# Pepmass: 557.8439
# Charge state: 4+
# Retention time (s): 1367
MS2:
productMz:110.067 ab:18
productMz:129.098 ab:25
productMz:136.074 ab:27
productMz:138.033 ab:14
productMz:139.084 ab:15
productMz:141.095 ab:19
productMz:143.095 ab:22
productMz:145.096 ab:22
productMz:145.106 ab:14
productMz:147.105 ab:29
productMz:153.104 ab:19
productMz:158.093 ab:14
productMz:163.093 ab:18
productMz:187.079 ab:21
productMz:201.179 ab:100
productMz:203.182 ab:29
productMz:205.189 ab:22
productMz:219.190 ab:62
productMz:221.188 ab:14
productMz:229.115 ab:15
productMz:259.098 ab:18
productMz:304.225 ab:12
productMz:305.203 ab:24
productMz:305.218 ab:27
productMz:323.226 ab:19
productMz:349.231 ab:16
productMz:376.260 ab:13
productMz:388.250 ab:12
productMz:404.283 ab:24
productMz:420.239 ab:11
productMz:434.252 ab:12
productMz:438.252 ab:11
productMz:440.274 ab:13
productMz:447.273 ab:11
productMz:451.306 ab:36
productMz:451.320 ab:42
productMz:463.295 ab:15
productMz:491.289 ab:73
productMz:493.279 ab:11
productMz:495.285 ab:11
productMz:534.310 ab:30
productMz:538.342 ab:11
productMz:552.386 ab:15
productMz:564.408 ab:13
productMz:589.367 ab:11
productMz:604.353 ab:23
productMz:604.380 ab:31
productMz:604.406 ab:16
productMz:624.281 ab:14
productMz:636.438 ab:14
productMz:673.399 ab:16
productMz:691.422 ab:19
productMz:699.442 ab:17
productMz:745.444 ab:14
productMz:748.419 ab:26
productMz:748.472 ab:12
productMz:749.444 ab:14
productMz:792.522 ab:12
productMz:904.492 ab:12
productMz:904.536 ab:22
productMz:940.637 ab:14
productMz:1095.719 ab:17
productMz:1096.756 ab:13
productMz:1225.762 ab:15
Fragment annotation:
  451.320 y1
  463.295 a1
  491.289 b1
  604.380 b2
  673.399 b3-H2O
  691.422 b3
  748.419 b4
  904.536 b6
  940.637 y3
  1225.762 y6
Suggested sequence: [iTRAQ8plex]-WISGVGVEGVGK[iTRAQ8plex]K[iTRAQ8plex] - very high, 99%
Mods: an iTRAQ 8-plex tag on the N-terminus, an iTRAQ 8-plex tag on K12 and an iTRAQ 8-plex tag on K13
Formula: C81[13C]21H170N25[15N]3O26
Calculated mass: 2227.3457 Da
Intensity explained: 21%
Cleavages seen: 8 of 12
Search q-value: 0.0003
Stretches of unproven order: V5-G6, E8-V10, G11-K12

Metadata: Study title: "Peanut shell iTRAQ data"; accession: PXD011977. Organism(s): Arachis hypogaea. Sample details: run type: fraction series; material: shell; extract: high-pH reversed-phase peptide fraction; itraq channels: mixed treatment conditions. The peptides come from proteins digested with trypsin. Instrument of acquisition: TripleTOF 5600.